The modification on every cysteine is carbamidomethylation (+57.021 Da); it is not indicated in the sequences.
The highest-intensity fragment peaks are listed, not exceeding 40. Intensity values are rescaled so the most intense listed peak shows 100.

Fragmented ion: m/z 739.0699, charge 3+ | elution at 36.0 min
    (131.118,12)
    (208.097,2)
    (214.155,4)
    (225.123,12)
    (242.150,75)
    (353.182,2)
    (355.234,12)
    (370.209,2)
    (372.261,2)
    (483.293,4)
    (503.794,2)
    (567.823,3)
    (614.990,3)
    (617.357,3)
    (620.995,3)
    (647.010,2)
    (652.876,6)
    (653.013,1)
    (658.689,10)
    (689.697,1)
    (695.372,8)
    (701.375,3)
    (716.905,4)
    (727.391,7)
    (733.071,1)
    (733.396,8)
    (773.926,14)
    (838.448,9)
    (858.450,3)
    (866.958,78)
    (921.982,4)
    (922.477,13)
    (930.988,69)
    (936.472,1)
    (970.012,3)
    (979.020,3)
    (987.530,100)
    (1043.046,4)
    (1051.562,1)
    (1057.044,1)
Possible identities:
  LQIQGENQAVQTARLVQYR, probability 99%
Modifications: none
Mass error: +0.4 ppm
Intensity explained: 91%
Ion assignments:
987.530  y(17)(2+)
866.958  y(15)(2+)
242.150  b(2)
930.988  y(16)(2+)
773.926  y(13)(2+)
922.477  y(16)-17(2+)
355.234  b(3)
225.123  b(2)-17
658.689  y(17)(3+)
838.448  y(14)(2+)
733.396  precursor-17(3+)
652.876  y(11)(2+)
921.982  y(16)-18(2+)
716.905  y(12)(2+)
1043.046  y(18)-17(2+)
214.155  a(2)
483.293  b(4)
567.823  y(9)(2+)
620.995  y(16)(3+)
979.020  y(17)-17(2+)
617.357  y(10)(2+)
858.450  y(15)-17(2+)
701.375  y(18)(3+)
370.209  internal QIQ
503.794  y(8)(2+)
1051.562  y(18)(2+)
733.071  precursor-18(3+)

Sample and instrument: Experimental condition: run type: standard. The fragmentation method was HCD. Material: synthetic peptides.